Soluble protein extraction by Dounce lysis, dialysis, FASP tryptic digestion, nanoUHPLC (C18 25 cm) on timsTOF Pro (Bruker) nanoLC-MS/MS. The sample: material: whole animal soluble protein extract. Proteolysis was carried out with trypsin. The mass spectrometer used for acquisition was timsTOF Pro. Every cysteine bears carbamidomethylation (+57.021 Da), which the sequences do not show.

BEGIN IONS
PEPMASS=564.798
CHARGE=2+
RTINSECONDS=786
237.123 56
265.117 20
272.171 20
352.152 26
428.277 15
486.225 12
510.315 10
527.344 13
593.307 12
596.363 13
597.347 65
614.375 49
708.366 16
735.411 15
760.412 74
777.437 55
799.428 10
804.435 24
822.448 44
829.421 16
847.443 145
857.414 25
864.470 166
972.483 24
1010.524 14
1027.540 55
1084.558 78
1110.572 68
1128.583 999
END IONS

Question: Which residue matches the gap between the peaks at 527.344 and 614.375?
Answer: The difference is 87.031, which corresponds to serine (S), residue mass 87.032.

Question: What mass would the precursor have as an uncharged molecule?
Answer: In daltons, 1127.581, from (m/z − 1.00728) × 2.

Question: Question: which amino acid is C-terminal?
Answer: Arginine [R].

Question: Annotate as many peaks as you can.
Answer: 237.123 is a2, 265.117 is b2, 272.171 is y2, 352.152 is b3, 428.277 is y3, 510.315 is y4-NH3, 527.344 is y4, 596.363 is y5-H2O, 597.347 is y5-NH3, 614.375 is y5, 760.412 is y6-NH3, 777.437 is y6, 829.421 is a7, 847.443 is y7-NH3, 857.414 is b7, 864.470 is y7, 1010.524 is y8-NH3, 1027.540 is y8, 1128.583 is precursor

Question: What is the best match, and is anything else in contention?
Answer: TYSYSVRPR
Certainty: 99%

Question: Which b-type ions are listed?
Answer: b2, b3 and b7.

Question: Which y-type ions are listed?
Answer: y2, y3, y4, y5, y6, y7 and y8.

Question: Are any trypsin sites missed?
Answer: No, none.